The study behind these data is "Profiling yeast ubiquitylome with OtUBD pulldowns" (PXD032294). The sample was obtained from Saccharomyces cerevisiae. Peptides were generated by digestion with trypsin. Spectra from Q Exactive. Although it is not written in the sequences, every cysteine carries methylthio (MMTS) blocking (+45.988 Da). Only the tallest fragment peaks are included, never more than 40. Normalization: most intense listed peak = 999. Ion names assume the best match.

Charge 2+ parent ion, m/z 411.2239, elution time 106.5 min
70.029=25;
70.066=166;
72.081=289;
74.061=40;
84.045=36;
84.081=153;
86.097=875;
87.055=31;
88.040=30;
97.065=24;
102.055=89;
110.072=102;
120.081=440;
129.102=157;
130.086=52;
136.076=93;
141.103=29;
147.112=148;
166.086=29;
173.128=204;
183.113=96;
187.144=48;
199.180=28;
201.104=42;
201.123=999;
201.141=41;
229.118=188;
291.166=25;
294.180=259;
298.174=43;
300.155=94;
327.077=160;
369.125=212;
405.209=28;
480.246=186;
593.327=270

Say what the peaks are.
y1 +K: 147.112
y2 +F: 294.180
y4 +GE: 480.246
y5 +L: 593.327
b2 +DL: 229.118
y1-H2O: 129.102
y1-NH3: 130.086
y3-H2O: 405.209
a1: 88.040
a2: 201.123
internal LGE: 300.155
Imm-E-H2O: 84.045
Imm-K-NH3: 84.081
Imm-L/I: 86.097
Imm-E: 102.055
Imm-F: 120.081

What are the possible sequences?
DLLGEFK
Probability correct: 90%
Also possible: n/a

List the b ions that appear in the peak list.
b2.

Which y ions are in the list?
y1, y2, y4 and y5.

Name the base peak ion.
Identity of m/z 201.123: a2 - the first 2 residues (DL), charge 1+, minus CO.